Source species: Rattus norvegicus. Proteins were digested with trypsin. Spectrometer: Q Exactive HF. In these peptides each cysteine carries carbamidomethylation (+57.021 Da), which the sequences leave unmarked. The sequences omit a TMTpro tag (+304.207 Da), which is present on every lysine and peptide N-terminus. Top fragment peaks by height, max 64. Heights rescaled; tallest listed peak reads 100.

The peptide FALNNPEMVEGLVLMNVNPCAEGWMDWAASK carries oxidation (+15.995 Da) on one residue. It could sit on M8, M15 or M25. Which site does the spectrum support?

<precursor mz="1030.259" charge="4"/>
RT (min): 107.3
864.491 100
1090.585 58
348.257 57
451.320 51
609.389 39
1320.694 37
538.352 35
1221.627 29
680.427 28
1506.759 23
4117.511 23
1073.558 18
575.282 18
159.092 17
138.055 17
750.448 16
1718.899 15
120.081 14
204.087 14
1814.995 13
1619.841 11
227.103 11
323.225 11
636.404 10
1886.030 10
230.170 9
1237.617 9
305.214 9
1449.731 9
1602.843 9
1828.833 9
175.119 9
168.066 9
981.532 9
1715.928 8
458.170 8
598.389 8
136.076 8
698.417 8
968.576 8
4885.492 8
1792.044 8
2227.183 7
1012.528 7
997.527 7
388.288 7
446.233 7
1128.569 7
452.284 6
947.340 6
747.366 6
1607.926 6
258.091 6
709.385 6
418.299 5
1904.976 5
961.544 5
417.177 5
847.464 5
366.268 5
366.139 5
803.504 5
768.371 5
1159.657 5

The ions y7 at 1128.569 and y13 at 1828.833 fit M25 and not M15. Localization to M25 is in line with b8 at 1221.627, b9 at 1320.694 and b11 at 1506.759; localization to M8 is not. The modification is placed on M25, which gives FALNNPEMVEGLVLMNVNPCAEGWM(ox)DWAASK.

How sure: 98%
Interpreted peaks: y1 = 451.32; y2 = 538.35; y3 = 609.39; y4 = 680.43; y6 = 981.53; y7 = 1128.57; y13 = 1828.83; b1 = 452.28; b3 = 636.40; b4 = 750.45; b5 = 864.49; b6 = 961.54; b7 = 1090.59; b8 = 1221.63; b9 = 1320.69; b10 = 1449.73; b11 = 1506.76; b12 = 1619.84; b13 = 1718.90; b5-NH3 = 847.46; b7-NH3 = 1073.56; PE internal = 227.10; PC internal = 258.09; MVEG internal = 417.18; PCAE internal = 458.17; immonium F = 120.08; immonium W = 159.09; whole tag = 305.21